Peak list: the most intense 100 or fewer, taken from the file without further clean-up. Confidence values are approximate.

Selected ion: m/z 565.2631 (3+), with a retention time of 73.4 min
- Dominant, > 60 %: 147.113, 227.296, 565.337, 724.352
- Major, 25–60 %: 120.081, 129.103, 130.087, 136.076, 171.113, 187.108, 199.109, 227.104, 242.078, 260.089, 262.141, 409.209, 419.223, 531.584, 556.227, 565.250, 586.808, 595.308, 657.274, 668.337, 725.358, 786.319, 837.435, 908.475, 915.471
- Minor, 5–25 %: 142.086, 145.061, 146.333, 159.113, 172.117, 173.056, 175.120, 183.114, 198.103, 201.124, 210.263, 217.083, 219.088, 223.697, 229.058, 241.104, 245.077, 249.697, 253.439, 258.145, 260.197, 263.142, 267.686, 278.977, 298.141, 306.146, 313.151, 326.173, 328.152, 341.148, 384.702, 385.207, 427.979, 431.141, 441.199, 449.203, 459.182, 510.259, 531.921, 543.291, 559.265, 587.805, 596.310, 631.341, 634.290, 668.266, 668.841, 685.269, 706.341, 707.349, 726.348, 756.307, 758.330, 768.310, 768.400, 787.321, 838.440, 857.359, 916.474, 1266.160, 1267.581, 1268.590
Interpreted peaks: 147.113 y1 +K, 262.141 y2 +D, 409.209 y3 +F, 595.308 y4 +K(cm), 724.352 y5 +E, 837.435 y6 +L, 419.223 y6^2, 908.475 y7 +A, 1267.581 y10 +DDE, 634.290 y10^2, 531.584 y13^3 +PEV, 199.109 b2 +TP, 328.152 b3 +E, 657.274 b6 +VDD, 786.319 b7 +E, 857.359 b8 +A, 129.103 y1-H2O, 130.087 y1-NH3, 706.341 y5-H2O, 510.259 y8-H2O^2, 768.310 b7-H2O, 171.113 a2, 559.265 prec-H2O^3, 217.083 DE-CO internal, 227.104 PE internal, 245.077 DE internal, 326.173 PEV internal, 431.141 DDEA internal, 441.199 PEVD internal, 449.203 K(cm)FD internal, 556.227 PEVDD internal, 685.269 PEVDDE internal, 120.081 F immonium, 172.117 a2 13C, 263.142 y2 13C, 531.921 y13^3 13C, 596.310 y4 13C, 707.349 y5-H2O 13C, 725.358 y5 13C, 787.321 b7 13C, 838.440 y6 13C, 1268.590 y10 13C
Matches:
  TPEVDDEALEK(cm)FDK: likely

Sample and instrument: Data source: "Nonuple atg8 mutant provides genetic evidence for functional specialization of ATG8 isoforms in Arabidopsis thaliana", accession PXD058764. The material is from Arabidopsis thaliana. For digestion, trypsin was used. Fragmentation was carried out by HCD, with Orbitrap Exploris 480 as the instrument.